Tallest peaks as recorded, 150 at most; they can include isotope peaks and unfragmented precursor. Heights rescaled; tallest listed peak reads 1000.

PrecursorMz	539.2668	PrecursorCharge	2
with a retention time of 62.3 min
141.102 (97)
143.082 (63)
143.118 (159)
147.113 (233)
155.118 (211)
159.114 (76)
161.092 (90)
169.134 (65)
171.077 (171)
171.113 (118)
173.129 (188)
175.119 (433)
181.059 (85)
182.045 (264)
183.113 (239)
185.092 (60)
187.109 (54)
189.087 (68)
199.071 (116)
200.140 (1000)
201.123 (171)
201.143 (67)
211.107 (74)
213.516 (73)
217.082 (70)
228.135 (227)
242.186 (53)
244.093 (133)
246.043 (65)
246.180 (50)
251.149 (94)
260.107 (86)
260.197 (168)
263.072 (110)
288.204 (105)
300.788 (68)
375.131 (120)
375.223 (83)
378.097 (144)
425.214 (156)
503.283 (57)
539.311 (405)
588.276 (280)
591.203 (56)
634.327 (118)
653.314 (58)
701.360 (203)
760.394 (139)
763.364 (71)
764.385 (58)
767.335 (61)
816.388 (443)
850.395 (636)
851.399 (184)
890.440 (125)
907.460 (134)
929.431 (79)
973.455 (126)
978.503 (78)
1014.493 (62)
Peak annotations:
| m/z | ion |
|---|---|
| 147.11 | y1 |
| 260.20 | y2 |
| 375.22 | y3 |
| 503.28 | y4 |
| 634.33 | y5 |
| 763.36 | y6 |
| 850.40 | y7 |
| 228.14 | b2 |
| 242.19 | y2-H2O |
| 211.11 | b2-NH3 |
| 200.14 | a2 |
| 375.13 | MQD internal |
| 201.14 | a2 isotope |
| 851.40 | y7 isotope |
Shortlist:
1. NLSEMQDLK, firm
Modified residues: none
Chemical formula: C44H76N12O17S
Monoisotopic mass: 1076.5172 Da
Error: +1.7 ppm
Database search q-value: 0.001
From protein: ATP binding cassette subfamily A member 6 (Abca6, M0R890)
Position in protein: 545-553
Stretches of unproven order: N1-L2
Likely interfering peptide: DM(ox)DLYSYR (2+), giving y1 175.12, b2 263.07, b3 378.10, y3 425.21, y4 588.28, y5 701.36, y6 816.39

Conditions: Sample source (organism): Rattus norvegicus. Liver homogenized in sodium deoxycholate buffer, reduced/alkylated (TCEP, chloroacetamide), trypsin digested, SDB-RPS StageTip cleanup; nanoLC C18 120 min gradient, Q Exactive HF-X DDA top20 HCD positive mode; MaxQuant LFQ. Peptides were generated by digestion with trypsin. Fragmentation used: HCD.